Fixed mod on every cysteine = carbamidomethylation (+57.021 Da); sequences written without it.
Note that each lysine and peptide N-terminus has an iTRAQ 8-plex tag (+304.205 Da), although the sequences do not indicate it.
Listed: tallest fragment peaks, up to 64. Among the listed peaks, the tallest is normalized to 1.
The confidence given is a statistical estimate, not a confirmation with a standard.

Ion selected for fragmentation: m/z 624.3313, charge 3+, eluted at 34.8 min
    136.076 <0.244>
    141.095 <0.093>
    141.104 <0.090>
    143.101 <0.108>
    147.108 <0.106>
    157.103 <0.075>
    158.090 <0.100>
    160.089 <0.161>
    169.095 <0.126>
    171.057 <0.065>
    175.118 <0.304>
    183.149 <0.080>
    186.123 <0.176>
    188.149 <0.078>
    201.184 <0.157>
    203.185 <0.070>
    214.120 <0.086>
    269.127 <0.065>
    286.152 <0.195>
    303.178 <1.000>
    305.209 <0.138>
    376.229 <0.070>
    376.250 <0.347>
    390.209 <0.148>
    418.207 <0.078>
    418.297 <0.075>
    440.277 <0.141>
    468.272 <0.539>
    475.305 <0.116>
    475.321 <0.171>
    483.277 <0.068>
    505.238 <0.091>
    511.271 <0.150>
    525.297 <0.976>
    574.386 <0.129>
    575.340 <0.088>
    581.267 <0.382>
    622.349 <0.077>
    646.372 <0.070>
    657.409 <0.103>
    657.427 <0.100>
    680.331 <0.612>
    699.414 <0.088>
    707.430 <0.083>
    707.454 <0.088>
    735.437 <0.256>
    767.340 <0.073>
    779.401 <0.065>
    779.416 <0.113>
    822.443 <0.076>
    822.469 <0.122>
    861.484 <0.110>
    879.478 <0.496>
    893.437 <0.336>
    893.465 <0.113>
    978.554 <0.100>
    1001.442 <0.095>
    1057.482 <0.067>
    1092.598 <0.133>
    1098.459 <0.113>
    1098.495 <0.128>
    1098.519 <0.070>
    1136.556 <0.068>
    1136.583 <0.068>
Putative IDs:
* YGPLSGVNVVYDQR (confidence 0.99)
Modified residues: only the fixed ones
Share of listed intensity explained: 62%
Cleavages seen: 13 of 13
Protein: Transformer-2 protein homolog alpha (Tra2a, Q6PFR5)
Position in protein: 140-153
Peak assignments: 136.076 -> imm Y | 158.090 -> y1-NH3 | 175.118 -> y1 | 186.123 -> internal-VN-CO | 214.120 -> internal-VN | 286.152 -> y2-NH3 | 303.178 -> y2 | 390.209 -> y6 2+ | 418.207 -> y3 | 440.277 -> a1 | 468.272 -> b1 | 525.297 -> b2 | 581.267 -> y4 | 622.349 -> b3 | 680.331 -> y5 | 735.437 -> b4 | 779.401 -> y6 | 822.469 -> b5 | 861.484 -> b6-H2O | 879.478 -> b6 | 893.437 -> y7 | 978.554 -> b7 | 1092.598 -> b8 | 1136.583 -> y10

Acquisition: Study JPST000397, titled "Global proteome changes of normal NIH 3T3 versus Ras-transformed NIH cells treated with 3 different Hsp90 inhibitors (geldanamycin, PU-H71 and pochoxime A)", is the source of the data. The sample was taken from Mus musculus. An isogenic pair of normal and Ras-transformed NIH-3T3 mouse fibroblasts was used to test how three chemically different Hsp90 inhibitors (geldanamycin, PU-H71, pochoxime A) change the proteome, and whether transformed cells are more sensitive. Cells were treated at IC25 doses or with DMSO for 24 h, and the eight conditions were multiplexed with iTRAQ 8-plex in three biological experiments, each fractionated before LC-MS/MS. Sample conditions: material: cultured fibroblast cells; time: 24 h treatment; medium: DMEM with 10% fetal bovine serum; mixed in run: normal NIH-3T3 and Ras-transformed NIH-3T3 cells treated with vehicle (DMSO), geldanamycin, PU-H71 or pochoxime A. Digestion was done with trypsin. Measurements were performed with TripleTOF 5600 as the instrument.